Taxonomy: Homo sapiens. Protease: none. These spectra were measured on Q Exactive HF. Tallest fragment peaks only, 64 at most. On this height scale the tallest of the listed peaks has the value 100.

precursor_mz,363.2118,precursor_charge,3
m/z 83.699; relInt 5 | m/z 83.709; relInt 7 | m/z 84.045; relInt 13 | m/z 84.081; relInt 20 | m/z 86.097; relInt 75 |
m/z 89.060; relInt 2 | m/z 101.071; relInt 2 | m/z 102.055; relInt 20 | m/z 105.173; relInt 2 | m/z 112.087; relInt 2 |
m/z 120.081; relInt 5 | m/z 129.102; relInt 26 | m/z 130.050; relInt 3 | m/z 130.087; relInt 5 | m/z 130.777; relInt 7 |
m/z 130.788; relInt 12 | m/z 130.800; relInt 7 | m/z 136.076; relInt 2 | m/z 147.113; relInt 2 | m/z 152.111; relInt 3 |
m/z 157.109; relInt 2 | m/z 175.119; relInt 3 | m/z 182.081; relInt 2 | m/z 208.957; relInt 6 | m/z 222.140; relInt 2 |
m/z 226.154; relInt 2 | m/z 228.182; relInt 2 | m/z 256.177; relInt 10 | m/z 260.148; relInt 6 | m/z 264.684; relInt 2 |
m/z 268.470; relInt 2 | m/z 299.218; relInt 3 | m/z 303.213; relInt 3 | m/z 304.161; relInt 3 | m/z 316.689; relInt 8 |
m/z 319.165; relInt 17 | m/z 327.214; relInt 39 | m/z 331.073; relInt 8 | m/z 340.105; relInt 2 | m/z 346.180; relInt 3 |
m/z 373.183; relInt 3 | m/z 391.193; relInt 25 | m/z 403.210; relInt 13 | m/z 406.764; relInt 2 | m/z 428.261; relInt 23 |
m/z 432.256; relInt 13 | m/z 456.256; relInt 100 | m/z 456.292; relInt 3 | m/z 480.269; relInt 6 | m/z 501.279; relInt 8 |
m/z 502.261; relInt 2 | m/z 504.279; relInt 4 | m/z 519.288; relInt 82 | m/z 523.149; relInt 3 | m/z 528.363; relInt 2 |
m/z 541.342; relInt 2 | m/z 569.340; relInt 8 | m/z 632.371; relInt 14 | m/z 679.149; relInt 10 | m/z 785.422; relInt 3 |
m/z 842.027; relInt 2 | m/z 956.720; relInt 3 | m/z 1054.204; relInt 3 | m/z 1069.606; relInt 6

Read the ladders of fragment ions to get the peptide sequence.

The precursor appears at m/z 363.2118 with charge 3+; its neutral mass is 1086.614 Da.

The y series goes from the C-terminus, and its starting value is water plus a proton (19.018):
y1 147.113: +128.095 = K
y2 303.213: +156.100 = R
y3 432.256: +129.043 = E
y4 519.288: +87.032 = S
y5 632.371: +113.083 = L/I
The whole peptide (MH+) lies 455.25 above the last y ion, matching a gap, left open

b series, read from the N-terminus, beginning at a proton (1.007):
b2 256.177: +255.170 = perhaps R + V (order unknown)
b3 327.214: +71.037 = A
b4 456.256: +129.042 = E
b5 569.340: +113.084 = L/I
b7 785.422: +216.082 = perhaps C + L/I, or D + T, or E + S (order unknown)
From: last b ion; to: whole peptide (MH+ - H2O); difference: 284.19 = perhaps K + R (order unknown)

These steps get as far as <gap 255.170>AELSERK, leaving the gaps open. Any L could be I.

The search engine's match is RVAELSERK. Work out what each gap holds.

255.170 = RV (calculated 255.170)
Whole peptide: calculated 1086.615 Da, measured 1086.614.

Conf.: 0.99
Labelled peaks:
* 147.113 = y1
* 303.213 = y2
* 152.111 = y2^2+
* 432.256 = y3
* 519.288 = y4
* 260.148 = y4^2+
* 632.371 = y5
* 316.689 = y5^2+
* 256.177 = b2
* 327.214 = b3
* 456.256 = b4
* 569.340 = b5
* 785.422 = b7
* 129.102 = y1-18
* 130.087 = y1-17
* 501.279 = y4-18
* 502.261 = y4-17
* 120.081 = b2-17^2+
* 228.182 = a2
* 299.218 = a3
* 428.261 = a4
* 541.342 = a5
* 373.183 = int SER
* 84.045 = E-18 immonium
* 84.081 = K-17 immonium
* 86.097 = L/I immonium
* 102.055 = E immonium
* 112.087 = R-17 immonium